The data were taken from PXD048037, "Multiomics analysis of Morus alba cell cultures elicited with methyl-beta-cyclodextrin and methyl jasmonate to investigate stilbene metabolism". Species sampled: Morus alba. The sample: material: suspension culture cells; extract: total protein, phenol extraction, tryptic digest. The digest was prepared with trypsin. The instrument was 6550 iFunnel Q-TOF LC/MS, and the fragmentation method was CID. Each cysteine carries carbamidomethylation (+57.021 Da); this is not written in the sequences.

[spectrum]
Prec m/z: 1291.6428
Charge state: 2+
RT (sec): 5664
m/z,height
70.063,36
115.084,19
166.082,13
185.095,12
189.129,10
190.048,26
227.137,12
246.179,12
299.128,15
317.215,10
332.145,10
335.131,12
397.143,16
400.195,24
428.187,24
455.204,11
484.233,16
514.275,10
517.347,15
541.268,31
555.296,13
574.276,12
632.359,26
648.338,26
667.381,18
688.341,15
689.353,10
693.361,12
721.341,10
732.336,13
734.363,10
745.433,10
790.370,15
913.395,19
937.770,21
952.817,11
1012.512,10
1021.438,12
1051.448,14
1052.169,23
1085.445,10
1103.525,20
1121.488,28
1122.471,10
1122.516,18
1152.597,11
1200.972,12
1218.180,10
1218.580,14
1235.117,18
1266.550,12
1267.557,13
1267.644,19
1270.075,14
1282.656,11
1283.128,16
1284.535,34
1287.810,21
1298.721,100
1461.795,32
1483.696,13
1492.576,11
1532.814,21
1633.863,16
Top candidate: GGPSLEFTCTAYPDEIVIDSLAVK, 90%
Calculated monoisotopic mass: 2581.2622 Da; Bond coverage: 10 of 23; Protein match: Mitochondrial glycoprotein (L484_009891, W9S1Z5); Residues: 167-190
Assignments: 70.063 P immonium; 246.179 y_2; 317.215 y_3; 541.268 b_6; 632.359 y_6; 688.341 b_7; 745.433 y_7; 1012.512 y_18-18^2+; 1121.488 b_11; 1266.550 b_12-18; 1267.557 b_12-18 M+1; 1282.656 precursor-18^2+; 1283.128 precursor-17^2+; 1284.535 b_12; 1298.721 y_12; 1461.795 y_13; 1532.814 y_14; 1633.863 y_15